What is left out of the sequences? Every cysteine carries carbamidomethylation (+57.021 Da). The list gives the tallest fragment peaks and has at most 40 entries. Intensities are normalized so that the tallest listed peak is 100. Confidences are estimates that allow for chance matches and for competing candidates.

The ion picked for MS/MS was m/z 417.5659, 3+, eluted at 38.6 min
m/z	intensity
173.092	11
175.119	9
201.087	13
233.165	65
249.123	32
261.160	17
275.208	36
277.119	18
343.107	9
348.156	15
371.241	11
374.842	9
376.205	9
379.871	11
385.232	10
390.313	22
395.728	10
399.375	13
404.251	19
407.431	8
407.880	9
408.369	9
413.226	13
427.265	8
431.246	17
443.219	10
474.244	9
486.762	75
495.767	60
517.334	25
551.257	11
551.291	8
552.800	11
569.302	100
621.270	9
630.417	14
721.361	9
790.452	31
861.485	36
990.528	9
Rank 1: LFEACILEKK 0.99
Modified residues: only the fixed ones | Precursor mass error: +1.5 ppm | Intensity explained: 76% | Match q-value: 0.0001 | Taxon: Toxoplasma gondii | Precursor neutral mass: 1249.676 Da | Residues whose order the peaks leave open: none
Matched peaks:
* 569.302 = y9++
* 486.762 = y8-H2O++
* 233.165 = a2
* 495.767 = y8++
* 861.485 = y7
* 275.208 = y2
* 249.123 = int(FE-CO)
* 790.452 = y6
* 517.334 = y4
* 404.251 = y3
* 277.119 = int(FE)
* 431.246 = y7++
* 261.160 = b2
* 348.156 = int(FEA)
* 630.417 = y5
* 201.087 = int(EA)
* 173.092 = int(EA-CO)
* 379.871 = y9+++
* 395.728 = y6++
* 621.270 = b5
* 990.528 = y8

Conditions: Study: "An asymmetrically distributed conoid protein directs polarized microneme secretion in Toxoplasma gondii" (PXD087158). The biological source of the sample is Toxoplasma gondii ME49. Biotinylated proteins enriched on streptavidin magnetic beads, separated by SDS-PAGE, in-gel reduced, alkylated and trypsin-digested; peptides analysed by LC-MS/MS on Orbitrap Astral and Orbitrap Eclipse. The sample: extract: streptavidin enrichment of biotinylated proteins, in-gel tryptic digest. Protease: trypsin.